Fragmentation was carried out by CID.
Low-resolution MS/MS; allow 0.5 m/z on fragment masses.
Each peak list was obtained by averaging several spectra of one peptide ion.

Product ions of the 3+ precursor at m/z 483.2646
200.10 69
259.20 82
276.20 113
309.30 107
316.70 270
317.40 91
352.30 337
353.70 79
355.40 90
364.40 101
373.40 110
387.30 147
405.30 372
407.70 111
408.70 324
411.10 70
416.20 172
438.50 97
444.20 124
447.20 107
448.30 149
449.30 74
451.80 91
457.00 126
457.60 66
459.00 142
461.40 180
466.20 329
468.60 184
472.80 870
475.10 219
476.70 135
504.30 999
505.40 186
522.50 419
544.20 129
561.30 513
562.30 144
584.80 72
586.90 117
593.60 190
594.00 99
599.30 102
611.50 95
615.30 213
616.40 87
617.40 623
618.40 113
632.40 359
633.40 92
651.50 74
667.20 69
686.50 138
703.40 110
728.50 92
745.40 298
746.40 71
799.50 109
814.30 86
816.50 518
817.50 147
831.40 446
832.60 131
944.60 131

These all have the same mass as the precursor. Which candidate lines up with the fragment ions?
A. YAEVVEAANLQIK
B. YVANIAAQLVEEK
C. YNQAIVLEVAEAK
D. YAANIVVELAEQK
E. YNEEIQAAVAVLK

B - YVANIAAQLVEEK. For the b and y ions, the match counts are 5 for A, 17 for B, 1 for C, 4 for D and 2 for E.

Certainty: secure
Ion assignments: y2 (276.20), y3 (405.30), y4 (504.30), y5 (617.40), y5 2+ (309.30), y6 (745.40), y6 2+ (373.40), y7 (816.50), y7 2+ (408.70), y8 2+ (444.20), y11 2+ (593.60), b4 (448.30), b5 (561.30), b6 (632.40), b6 2+ (316.70), b7 (703.40), b7 2+ (352.30), b8 (831.40), b8 2+ (416.20), b9 (944.60), b9 2+ (472.80), b10 2+ (522.50), b11 2+ (586.90), b12 2+ (651.50), y2-NH3 (259.20), y7-NH3 (799.50), y4 M+1 (505.40), b5 M+1 (562.30), y5 M+1 (618.40), b6 M+1 (633.40), y6 M+1 (746.40), y7 M+1 (817.50), b8 M+1 (832.60)